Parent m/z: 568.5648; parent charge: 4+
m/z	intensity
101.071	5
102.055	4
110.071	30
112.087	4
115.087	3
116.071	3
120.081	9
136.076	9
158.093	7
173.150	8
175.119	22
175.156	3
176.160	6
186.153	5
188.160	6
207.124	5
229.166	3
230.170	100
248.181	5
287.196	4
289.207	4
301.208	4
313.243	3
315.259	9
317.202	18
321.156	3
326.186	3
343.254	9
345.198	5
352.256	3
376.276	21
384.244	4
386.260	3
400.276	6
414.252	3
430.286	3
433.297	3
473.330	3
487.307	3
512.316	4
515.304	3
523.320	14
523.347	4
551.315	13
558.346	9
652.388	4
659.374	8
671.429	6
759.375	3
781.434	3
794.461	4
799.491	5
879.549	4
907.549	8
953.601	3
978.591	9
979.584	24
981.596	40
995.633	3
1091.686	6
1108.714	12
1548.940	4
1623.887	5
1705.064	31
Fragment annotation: 102.055: imm E; 110.071: imm H; 120.081: imm F; 230.170: tag ion; 289.207: a(1); 317.202: b(1); 376.276: y(1); 386.260: a(2); 414.252: b(2); 523.320: a(3); 523.347: y(2); 551.315: b(3); 652.388: y(3); 781.434: y(4); 1623.887: y(9)
Shortlist:
1) [TMT6plex]-SPHPPEK[TMT6plex]C[Carbamidomethyl]VEEFK[TMT6plex] (confidence 99%)
Mods: a TMT 6/10/11-plex tag on the N-terminus, a TMT 6/10/11-plex tag on K7, carbamidomethylation on C8 and a TMT 6/10/11-plex tag on K13; Molecular formula: C94[13C]12H166N21[15N]3O28S; Monoisotopic mass: 2270.2338 Da; Precursor mass error: -1.6 ppm; Bond coverage: 8 of 12; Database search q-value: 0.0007; From protein: Apolipoprotein M (APOM, O95445); Position in protein: 150-162; Organism: Homo sapiens; Observed mass: 2270.230 Da; Order not fixed by the main ion series: P5-V9

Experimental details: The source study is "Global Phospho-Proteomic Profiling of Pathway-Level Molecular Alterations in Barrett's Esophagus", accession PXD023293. Organism of origin: Homo sapiens. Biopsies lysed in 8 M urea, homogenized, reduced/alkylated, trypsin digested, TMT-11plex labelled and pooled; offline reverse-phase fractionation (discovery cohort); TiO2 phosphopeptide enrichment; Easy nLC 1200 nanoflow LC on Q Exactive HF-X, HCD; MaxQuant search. Protease: trypsin. For these measurements the instrument was Q Exactive HF-X. The software merged each recognised isotope cluster into one peak at charge 1.